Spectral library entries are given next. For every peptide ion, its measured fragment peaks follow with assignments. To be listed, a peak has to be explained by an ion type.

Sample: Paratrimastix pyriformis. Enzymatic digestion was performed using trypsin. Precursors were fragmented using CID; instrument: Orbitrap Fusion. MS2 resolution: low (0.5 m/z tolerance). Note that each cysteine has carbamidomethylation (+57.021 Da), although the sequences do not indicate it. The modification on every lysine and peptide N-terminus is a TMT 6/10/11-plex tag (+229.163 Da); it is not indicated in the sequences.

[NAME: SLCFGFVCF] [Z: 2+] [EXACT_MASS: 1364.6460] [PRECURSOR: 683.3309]
m/z;rel_int;Annotation
308.21;109;y2-H2O
326.24;533;y2
425.22;266;y3
590.22;42;b3
629.01;82;y5
630.06;31;y5 iso1
674.40;44;prec-H2O^2
737.27;68;b4
794.49;59;b5
941.54;414;b6
942.58;46;b6 iso1
1040.65;999;b7
END
Posterior probability: 0.99